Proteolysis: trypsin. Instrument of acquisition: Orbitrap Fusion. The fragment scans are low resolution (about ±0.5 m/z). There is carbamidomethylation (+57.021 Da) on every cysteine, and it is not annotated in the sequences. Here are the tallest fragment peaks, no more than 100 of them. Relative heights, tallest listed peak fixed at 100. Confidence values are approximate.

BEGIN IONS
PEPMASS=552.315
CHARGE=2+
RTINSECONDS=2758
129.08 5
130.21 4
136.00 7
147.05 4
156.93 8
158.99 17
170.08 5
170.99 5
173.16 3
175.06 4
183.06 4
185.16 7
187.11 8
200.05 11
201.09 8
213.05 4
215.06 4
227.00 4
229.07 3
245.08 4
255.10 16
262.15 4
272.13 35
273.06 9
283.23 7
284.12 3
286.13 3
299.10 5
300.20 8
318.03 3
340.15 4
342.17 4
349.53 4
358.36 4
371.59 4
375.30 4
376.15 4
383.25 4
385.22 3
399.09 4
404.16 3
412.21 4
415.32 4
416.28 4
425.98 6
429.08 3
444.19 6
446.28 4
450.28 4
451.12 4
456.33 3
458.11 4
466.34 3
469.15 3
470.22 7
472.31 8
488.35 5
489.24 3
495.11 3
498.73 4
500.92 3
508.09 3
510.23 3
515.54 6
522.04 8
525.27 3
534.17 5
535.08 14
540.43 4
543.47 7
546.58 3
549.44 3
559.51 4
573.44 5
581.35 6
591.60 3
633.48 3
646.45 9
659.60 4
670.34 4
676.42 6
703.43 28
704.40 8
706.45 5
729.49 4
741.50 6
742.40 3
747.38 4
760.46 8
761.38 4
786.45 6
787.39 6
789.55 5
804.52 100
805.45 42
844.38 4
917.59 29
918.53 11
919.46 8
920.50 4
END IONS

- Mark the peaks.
  804.52 y(8) | 805.45 y(8) 13C | 272.13 a(2) | 917.59 y(9) | 703.43 y(7) | 918.53 y(9) 13C | 646.45 y(6) | 300.20 b(2) | 704.40 y(7) 13C | 786.45 y(8)-H2O | 488.35 y(4) | 262.15 y(2) | 375.30 y(3) | 175.06 y(1) | 729.49 b(7) | 383.25 b(3)-H2O

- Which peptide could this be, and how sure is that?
  WLTGGTLISR
Est. probability: 99%